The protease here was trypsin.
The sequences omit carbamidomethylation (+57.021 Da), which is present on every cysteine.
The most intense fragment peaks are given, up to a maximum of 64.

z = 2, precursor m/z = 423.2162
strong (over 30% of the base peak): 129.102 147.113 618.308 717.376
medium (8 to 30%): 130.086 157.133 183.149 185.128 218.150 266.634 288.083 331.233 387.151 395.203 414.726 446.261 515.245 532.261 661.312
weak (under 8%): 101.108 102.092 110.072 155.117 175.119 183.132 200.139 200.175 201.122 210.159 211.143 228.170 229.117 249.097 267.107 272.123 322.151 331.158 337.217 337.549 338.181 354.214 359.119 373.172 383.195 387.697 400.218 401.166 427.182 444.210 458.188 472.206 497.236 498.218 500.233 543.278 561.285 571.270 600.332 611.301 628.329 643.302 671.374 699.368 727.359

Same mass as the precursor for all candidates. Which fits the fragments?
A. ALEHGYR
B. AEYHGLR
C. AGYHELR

Choose A, ALEHGYR.

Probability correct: 99%
Annotated peaks: imm(H) 110.072; a2 157.133; y1 175.119; b2 185.128; y4^2 266.634; y5-H2O^2 322.151; y5^2 331.158; y2 338.181; y6^2 387.697; y3 395.203; y4 532.261
Likely co-fragmented peptide: KVGDDIAK (2+), giving y1 147.113; y2 218.150; b2 228.170; y3 331.233; b4 400.218; y4 446.261; b5 515.245; y5 561.285; y6 618.308; b6 628.329; b7 699.368; y7 717.376